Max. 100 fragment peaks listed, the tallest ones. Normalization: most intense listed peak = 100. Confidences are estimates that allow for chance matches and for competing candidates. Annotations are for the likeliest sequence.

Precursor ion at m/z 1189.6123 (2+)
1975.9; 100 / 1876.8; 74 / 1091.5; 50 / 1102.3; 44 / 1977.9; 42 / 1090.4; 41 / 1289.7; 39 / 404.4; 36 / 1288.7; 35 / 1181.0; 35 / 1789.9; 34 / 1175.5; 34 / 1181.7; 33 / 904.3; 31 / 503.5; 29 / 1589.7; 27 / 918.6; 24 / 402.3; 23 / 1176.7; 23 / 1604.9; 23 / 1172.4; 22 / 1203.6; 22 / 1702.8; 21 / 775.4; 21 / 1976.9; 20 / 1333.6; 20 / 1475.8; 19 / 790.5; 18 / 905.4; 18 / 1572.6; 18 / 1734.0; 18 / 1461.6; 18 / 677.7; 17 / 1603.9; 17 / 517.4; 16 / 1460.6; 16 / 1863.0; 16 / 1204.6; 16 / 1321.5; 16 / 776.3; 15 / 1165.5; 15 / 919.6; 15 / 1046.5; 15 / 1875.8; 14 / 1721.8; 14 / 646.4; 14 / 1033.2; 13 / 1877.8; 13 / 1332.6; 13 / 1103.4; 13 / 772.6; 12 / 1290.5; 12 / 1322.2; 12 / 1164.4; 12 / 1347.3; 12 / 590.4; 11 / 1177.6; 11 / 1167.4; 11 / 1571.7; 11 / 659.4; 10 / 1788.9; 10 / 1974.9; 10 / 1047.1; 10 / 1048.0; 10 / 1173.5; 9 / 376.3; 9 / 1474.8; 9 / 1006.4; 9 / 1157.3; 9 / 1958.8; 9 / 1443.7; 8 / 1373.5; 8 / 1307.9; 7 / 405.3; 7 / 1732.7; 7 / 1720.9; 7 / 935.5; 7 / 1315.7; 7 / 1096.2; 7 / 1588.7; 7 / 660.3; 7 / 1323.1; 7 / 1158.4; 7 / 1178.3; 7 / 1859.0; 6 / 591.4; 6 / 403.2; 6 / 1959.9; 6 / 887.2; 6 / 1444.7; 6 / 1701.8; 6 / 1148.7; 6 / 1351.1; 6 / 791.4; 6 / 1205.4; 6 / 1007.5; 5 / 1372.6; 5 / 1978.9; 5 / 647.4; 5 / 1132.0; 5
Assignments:
- 402.3: y3 +LNR
- 517.4: y4 +D
- 646.4: y5 +E
- 775.4: y6 +E
- 904.3: y7 +E
- 1090.4: y8 +W
- 1203.6: y9 +I
- 1332.6: y10 +E
- 1460.6: y11 +Q
- 1588.7: y12 +Q
- 1701.8: y13 +L
- 1788.9: y14 +S
- 1875.8: y15 +S
- 1974.9: y16 +V
- 404.4: b1 +[TMTpro]-V
- 503.5: b2 +V
- 590.4: b3 +S
- 790.5: b5 +SL
- 918.6: b6 +Q
- 1046.5: b7 +Q
- 1175.5: b8 +E
- 1288.7: b9 +I
- 1474.8: b10 +W
- 1603.9: b11 +E
- 1732.7: b12 +E
- 1315.7: y10-NH3
- 1443.7: y11-NH3
- 1571.7: y12-NH3
- 1859.0: y15-NH3
- 659.4: b4-H2O
- 772.6: b5-H2O
- 376.3: a1
- 1181.0: parent-H2O^2+
- 403.2: y3 isotope
- 405.3: b1 isotope
- 647.4: y5 isotope
- 791.4: b5 isotope
- 905.4: y7 isotope
- 919.6: b6 isotope
- 1176.7: b8 isotope
- 1204.6: y9 isotope
- 1444.7: y11-NH3 isotope
- 1461.6: y11 isotope
Possible peptides:
  [TMTpro]-VVSSLQQEIWEEEDLNR (0.99)
Modified residues: a TMTpro tag on the N-terminus
Chemical formula: C97[13C]7H165N25[15N]2O36
Monoisotopic mass: 2377.2086 Da
Bond coverage: 14 of 16
Source protein: Nestin (NES, P48681)
Measured neutral mass: 2377.210 Da

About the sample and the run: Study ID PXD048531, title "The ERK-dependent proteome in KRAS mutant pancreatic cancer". Sample source (organism): Homo sapiens. Conditions of this sample: material: cultured cells; health: pancreatic ductal adenocarcinoma (KRAS mutant); extract: total peptides (global proteome); multiplexed conditions: SCH772984 1 uM vs vehicle (DMSO), 1 h and 24 h; fraction: 8. Proteins were subjected to digestion with trypsin. Instrument and fragmentation method: Orbitrap Fusion Lumos, CID. MS2 resolution: low (0.5 m/z tolerance).